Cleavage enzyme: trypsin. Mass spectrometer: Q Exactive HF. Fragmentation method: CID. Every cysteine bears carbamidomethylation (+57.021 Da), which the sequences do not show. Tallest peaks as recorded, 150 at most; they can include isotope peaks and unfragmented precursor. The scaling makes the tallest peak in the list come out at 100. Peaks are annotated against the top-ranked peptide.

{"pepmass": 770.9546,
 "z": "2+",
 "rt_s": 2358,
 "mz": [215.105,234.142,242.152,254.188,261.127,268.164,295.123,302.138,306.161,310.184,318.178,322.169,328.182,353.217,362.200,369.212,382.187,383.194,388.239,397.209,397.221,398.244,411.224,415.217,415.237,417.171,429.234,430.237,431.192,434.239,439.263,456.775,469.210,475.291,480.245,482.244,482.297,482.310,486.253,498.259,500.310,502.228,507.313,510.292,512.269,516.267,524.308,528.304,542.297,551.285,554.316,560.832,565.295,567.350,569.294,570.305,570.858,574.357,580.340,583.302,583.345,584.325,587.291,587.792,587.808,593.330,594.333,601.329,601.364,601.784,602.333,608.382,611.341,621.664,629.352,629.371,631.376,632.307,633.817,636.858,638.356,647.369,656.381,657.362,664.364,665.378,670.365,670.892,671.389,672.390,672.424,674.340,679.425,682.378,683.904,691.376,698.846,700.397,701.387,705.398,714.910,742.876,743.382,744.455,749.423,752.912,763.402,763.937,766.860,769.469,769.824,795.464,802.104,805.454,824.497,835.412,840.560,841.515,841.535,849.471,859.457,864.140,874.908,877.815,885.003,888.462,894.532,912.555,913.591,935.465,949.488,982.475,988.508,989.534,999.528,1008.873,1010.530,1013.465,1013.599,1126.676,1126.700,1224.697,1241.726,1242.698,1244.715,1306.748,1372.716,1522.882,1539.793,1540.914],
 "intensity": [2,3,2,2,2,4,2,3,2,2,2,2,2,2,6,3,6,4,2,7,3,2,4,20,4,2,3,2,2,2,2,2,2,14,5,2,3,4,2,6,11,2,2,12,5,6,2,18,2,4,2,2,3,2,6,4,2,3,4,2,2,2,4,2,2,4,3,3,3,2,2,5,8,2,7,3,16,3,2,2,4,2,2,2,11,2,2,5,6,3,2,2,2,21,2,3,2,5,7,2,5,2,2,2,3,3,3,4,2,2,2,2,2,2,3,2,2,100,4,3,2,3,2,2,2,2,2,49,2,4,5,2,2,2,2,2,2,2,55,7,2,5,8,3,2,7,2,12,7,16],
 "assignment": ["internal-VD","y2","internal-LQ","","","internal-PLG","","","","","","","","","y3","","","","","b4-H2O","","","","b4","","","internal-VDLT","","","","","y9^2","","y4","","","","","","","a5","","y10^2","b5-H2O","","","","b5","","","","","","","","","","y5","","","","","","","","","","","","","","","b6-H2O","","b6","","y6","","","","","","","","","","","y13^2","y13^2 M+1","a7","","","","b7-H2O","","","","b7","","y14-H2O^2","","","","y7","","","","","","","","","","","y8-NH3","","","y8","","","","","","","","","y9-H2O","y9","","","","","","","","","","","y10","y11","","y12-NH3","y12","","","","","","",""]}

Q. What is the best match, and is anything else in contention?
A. LSVDLTAPLGVLQSK (secure, 99%)

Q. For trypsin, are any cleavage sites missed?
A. No.